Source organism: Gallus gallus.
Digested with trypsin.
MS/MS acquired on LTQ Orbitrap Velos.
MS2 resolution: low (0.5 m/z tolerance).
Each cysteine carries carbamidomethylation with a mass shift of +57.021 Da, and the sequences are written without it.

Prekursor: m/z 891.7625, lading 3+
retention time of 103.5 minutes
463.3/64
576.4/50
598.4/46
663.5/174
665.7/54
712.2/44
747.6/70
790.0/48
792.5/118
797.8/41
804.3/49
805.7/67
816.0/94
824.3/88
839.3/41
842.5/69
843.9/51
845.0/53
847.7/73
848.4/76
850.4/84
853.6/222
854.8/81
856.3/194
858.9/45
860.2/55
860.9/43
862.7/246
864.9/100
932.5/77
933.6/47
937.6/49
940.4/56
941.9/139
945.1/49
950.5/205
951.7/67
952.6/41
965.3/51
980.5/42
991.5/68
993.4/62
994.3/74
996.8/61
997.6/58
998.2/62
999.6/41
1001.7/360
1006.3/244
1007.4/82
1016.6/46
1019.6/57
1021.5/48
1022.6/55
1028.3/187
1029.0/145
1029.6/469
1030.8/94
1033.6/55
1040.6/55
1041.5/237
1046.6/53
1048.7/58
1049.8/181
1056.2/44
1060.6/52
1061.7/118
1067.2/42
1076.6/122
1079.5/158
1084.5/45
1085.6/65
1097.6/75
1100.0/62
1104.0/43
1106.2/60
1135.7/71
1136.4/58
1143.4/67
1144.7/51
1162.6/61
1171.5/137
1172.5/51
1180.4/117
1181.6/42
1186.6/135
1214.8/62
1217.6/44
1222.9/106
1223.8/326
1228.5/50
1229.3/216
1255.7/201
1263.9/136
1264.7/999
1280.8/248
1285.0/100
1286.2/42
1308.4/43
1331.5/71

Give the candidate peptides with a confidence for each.
GFQIM[Oxidation]PHVQYIYTEASESLCGVK (98%)

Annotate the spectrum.
862.7 [b14^2] | 1006.3 [b17^2] | 853.6 [b14-H2O^2] | 950.5 [y9] | 1049.8 [b18^2] | 663.5 [y6] | 1079.5 [y10] | 941.9 [b16^2] | 1171.5 [y20^2] | 1263.9 [b22^2] | 792.5 [y7] | 1180.4 [y11] | 951.7 [y9+i] | 463.3 [y4] | 576.4 [y5] | 1217.6 [b10] | 1181.6 [y11+i]

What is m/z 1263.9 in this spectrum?
The ion at m/z 1263.9 is b22^2, corresponding to the first 22 residues (GFQIMPHVQYIYTEASESLCGV), charge 2+.